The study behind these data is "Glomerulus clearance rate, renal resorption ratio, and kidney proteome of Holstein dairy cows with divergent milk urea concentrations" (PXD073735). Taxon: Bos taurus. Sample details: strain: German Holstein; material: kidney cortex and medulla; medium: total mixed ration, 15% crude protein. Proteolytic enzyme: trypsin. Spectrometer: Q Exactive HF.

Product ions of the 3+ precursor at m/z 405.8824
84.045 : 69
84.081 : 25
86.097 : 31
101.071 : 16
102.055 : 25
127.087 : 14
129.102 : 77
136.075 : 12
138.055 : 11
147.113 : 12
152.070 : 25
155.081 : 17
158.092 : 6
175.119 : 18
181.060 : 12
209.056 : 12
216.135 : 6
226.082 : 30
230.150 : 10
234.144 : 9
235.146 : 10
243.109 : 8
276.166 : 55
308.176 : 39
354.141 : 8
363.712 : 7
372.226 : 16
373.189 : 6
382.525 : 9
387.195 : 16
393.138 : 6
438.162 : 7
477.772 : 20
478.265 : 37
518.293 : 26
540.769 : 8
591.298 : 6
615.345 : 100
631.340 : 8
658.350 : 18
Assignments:
| m/z | ion |
|---|---|
| 175.119 | y1 |
| 276.166 | y2 |
| 518.293 | y4 |
| 615.345 | y5 |
| 308.176 | y5++ |
| 372.226 | y6++ |
| 158.092 | y1-NH3 |
| 387.195 | y3-H2O |
| 363.712 | y6-NH3++ |
| 477.772 | y8-H2O++ |
| 478.265 | y8-NH3++ |
| 226.082 | b2-H2O |
| 354.141 | b3-H2O |
| 102.055 | a1 |
| 230.150 | internal TK |
| 243.109 | internal NQ |
| 84.045 | Imm-E-H2O |
| 84.081 | Imm-K-NH3 |
| 86.097 | Imm-L/I |
| 101.071 | Imm-Q |
Proposed sequence: ENQTKPLETR
How sure: 99%
Other candidates: -
Molecular formula: C50H86N16O19
Theoretical neutral mass: 1214.6255 Da
Explained intensity: 66%
Bonds covered: 5 of 9
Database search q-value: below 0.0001
Source protein: 3-ketodihydrosphingosine reductase (KDSR, Q2KIJ5)
Species: Bos taurus
Residues whose order the peaks leave open: E1-T4, L7-E8